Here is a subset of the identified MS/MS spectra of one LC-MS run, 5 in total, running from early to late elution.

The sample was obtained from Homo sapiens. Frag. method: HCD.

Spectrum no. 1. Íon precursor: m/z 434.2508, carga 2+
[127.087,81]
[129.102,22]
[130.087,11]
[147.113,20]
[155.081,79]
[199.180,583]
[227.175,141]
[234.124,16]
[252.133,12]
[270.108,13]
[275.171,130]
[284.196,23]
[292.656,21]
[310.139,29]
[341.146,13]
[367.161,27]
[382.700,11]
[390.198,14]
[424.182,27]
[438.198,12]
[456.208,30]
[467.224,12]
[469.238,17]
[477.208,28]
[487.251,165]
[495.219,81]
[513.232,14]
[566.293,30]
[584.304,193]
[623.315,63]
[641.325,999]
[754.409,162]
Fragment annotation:
147.113 y1 +K
275.171 y3 +GA
390.198 y4 +D
487.251 y5 +P
584.304 y6 +P
292.656 y6++
641.325 y7 +G
754.409 y8 +L
227.175 b2 +LL
284.196 b3 +G
129.102 y1-H2O
130.087 y1-NH3
469.238 y5-H2O
566.293 y6-H2O
623.315 y7-H2O
199.180 a2
127.087 int(GP-CO)
155.081 int(GP)
252.133 int(GPP)
270.108 int(PDG)
310.139 int(PPD)
341.146 int(PDGA)
367.161 int(GPPD)
438.198 int(PPDGA)
Likeliest peptide: LLGPPDGAK (99%)

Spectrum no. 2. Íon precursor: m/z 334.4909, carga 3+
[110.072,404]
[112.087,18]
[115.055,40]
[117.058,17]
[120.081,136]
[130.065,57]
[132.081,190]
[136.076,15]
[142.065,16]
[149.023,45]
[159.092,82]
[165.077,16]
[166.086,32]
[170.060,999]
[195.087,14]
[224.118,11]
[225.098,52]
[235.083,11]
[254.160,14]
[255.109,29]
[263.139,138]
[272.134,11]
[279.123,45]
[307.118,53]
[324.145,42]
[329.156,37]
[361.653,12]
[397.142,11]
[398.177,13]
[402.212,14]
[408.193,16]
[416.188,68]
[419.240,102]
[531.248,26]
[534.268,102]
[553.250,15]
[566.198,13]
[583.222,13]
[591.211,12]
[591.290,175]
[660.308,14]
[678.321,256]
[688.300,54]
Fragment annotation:
166.086 y1 +F
263.139 y2 +P
419.240 y3 +R
534.268 y4 +D
591.290 y5 +G
678.321 y6 +S
408.193 y7++ +H
324.145 b2 +WH
583.222 b5 +SGD
402.212 y3-NH3
660.308 y6-H2O
361.653 b6-NH3++
225.098 int(HS)
254.160 int(RP)
272.134 int(DR)
329.156 int(GDR)
416.188 int(SGDR)
110.072 imm(H)
112.087 imm(R-NH3)
120.081 imm(F)
159.092 imm(W)
Likeliest peptide: WHSGDRPF (99%)

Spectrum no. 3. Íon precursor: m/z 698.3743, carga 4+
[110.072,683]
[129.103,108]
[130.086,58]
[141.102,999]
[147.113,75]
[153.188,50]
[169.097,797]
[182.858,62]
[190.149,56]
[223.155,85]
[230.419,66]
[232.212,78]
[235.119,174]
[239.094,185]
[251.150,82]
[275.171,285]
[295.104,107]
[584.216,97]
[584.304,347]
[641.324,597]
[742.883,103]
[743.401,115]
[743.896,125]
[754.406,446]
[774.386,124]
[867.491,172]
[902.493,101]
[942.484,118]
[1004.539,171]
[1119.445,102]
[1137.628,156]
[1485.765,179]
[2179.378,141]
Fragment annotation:
147.113 y1 +K
275.171 y3 +GA
584.304 y6 +PPD
641.324 y7 +G
754.406 y8 +L
867.491 y9 +L
1004.539 y10 +H
1485.765 y16
743.401 y16++
169.097 b2 +AP
129.103 y1-H2O
130.086 y1-NH3
141.102 a2
223.155 int(HL-CO)
235.119 int(PH)
251.150 int(HL)
110.072 imm(H)
Likeliest peptide: APPPHPHAHHLLPAAGGQHLLGPPDGAK (90%)

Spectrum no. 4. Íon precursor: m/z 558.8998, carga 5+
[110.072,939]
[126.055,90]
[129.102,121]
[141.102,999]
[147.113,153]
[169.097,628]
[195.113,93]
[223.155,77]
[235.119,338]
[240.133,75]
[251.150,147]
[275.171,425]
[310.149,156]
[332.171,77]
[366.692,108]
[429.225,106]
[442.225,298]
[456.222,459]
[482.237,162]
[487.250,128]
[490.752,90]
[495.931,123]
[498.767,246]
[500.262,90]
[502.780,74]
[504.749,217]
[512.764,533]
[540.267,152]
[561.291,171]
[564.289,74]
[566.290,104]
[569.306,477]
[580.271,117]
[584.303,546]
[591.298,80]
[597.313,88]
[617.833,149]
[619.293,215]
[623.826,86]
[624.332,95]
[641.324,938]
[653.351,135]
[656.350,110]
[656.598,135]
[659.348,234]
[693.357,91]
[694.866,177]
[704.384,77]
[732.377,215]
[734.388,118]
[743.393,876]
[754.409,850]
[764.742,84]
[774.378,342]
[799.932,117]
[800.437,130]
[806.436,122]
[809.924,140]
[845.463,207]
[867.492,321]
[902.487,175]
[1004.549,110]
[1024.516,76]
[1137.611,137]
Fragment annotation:
147.113 y1 +K
275.171 y3 +GA
487.250 y5 +PD
584.303 y6 +P
641.324 y7 +G
754.409 y8 +L
867.492 y9 +L
1004.549 y10 +H
502.780 y10++
623.826 y13++ +GGQ
659.348 y14++ +A
694.866 y15++ +A
743.393 y16++ +P
495.931 y16+++
799.932 y17++ +L
169.097 b2 +AP
500.262 b5 +PPH
597.313 b6 +P
540.267 b10++
653.351 b12++ +LL
129.102 y1-H2O
566.290 y6-H2O
141.102 a2
195.113 int(PP)
223.155 int(HL-CO)
235.119 int(PH)
240.133 int(PAA)
251.150 int(HL)
332.171 int(PPH)
429.225 int(PPPH)
482.237 int(PAAGGQ)
580.271 int(PHAHH)
693.357 int(PHAHHL)
110.072 imm(H)
624.332 y13++ 13C
800.437 y17++ 13C
Likeliest peptide: APPPHPHAHHLLPAAGGQHLLGPPDGAK (99%)

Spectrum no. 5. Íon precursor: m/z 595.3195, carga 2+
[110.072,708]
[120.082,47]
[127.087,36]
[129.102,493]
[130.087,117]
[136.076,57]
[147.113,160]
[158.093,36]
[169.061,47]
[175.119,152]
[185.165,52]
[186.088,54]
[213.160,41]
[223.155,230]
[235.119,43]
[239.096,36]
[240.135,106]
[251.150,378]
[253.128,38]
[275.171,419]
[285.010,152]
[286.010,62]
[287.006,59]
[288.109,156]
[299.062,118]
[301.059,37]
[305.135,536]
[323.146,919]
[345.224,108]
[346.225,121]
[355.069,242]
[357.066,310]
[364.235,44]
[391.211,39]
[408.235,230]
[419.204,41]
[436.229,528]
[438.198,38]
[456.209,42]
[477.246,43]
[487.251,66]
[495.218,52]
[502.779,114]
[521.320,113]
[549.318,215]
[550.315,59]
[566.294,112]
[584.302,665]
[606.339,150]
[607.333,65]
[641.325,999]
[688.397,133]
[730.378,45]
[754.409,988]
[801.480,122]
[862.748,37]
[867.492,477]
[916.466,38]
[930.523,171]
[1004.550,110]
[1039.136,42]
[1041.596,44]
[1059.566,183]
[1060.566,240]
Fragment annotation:
147.113 y1 +K
275.171 y3 +GA
487.251 y5 +PD
584.302 y6 +P
641.325 y7 +G
754.409 y8 +L
867.492 y9 +L
1004.550 y10 +H
502.779 y10++
186.088 b2 +GQ
323.146 b3 +H
436.229 b4 +L
549.318 b5 +L
606.339 b6 +G
129.102 y1-H2O
130.087 y1-NH3
566.294 y6-H2O
169.061 b2-NH3
305.135 b3-H2O
419.204 b4-NH3
158.093 a2
408.235 a4
521.320 a5
223.155 int(HL-CO)
251.150 int(HL)
364.235 int(HLL)
438.198 int(PPDGA)
110.072 imm(H)
Likeliest peptide: GQHLLGPPDGAK (99%)